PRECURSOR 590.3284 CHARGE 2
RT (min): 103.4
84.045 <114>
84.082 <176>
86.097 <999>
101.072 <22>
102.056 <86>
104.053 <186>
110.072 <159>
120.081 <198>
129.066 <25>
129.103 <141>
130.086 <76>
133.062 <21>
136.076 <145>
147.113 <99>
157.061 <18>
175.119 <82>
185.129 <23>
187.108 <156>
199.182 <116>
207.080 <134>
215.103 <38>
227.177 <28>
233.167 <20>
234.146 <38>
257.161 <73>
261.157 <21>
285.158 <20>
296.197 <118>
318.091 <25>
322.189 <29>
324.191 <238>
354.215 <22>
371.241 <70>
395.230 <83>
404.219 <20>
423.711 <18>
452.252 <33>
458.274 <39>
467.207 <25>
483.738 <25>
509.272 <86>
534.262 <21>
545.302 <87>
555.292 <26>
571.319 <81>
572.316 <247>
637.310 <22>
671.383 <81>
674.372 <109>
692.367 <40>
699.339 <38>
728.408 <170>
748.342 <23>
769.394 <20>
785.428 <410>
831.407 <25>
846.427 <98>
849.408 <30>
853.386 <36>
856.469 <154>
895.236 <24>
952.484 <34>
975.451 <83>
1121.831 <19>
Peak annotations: {"175.119": "y1 +R", "371.241": "y3 +PV", "458.274": "y4 +S", "572.316": "y5 +N", "671.383": "y6 +V", "728.408": "y7 +G", "785.428": "y8 +G", "856.469": "y9 +A", "324.191": "b3 +[Gln->pyro-Glu]-QVI", "395.230": "b4 +A", "452.252": "b5 +G", "509.272": "b6 +G", "257.161": "y2-NH3", "354.215": "y3-NH3", "555.292": "y5-NH3", "84.045": "a1", "296.197": "a3", "129.066": "internal AG", "185.129": "internal IA", "285.158": "internal AGGV", "86.097": "L/I immonium", "101.072": "Q immonium"}
Candidates, best first:
- [Gln->pyro-Glu]-QVIAGGVNSPVR (0.99)
Elemental formula: C51H86N16O16
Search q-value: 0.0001
Species: Helicobacter pylori

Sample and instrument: Sample conditions: organism: Helicobacter pylori. Digestion of the proteins employed trypsin.